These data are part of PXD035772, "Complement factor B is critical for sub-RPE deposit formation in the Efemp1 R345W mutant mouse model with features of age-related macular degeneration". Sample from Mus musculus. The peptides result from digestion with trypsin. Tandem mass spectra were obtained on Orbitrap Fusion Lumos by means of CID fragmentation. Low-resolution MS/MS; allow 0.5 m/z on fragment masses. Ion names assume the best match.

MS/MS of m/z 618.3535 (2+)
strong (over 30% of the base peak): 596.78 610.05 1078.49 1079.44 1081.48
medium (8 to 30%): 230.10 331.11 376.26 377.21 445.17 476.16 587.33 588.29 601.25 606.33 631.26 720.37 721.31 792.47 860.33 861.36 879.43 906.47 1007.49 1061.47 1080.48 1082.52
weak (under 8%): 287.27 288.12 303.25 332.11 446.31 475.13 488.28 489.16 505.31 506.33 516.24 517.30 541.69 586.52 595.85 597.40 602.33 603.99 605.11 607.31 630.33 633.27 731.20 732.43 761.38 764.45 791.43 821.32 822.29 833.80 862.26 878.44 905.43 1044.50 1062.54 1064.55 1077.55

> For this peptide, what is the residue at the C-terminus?
Lysine (K).

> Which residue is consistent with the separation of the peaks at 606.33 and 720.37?
Taking the difference yields 114.04, in agreement with asparagine (N), residue mass 114.04.

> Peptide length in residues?
It has 7 residues.

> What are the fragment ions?
| m/z | ion |
|---|---|
| 376.26 | y(1)+ +K[TMT6plex] |
| 505.31 | y(2)+ +E |
| 606.33 | y(3)+ +T |
| 720.37 | y(4)+ +N |
| 791.43 | y(5)+ +A |
| 905.43 | y(6)+ +N |
| 331.11 | b(1)+ +[TMT6plex]-T |
| 445.17 | b(2)+ +N |
| 516.24 | b(3)+ +A |
| 630.33 | b(4)+ +N |
| 731.20 | b(5)+ +T |
| 860.33 | b(6)+ +E |
| 588.29 | y(3)-H2O+ |
| 303.25 | a(1)+ |
| 446.31 | b(2)+ isotope |

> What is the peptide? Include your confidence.
[TMT6plex]-TNANTEK[TMT6plex]
Estimated confidence: 0.98
Runners-up: none in contention

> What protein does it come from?
RNA helicase (Ddx19b, Q8BZY3), residues 56 to 62.

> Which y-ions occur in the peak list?
y1, y2, y3, y4, y5 and y6.

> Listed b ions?
b1, b2, b3, b4, b5 and b6.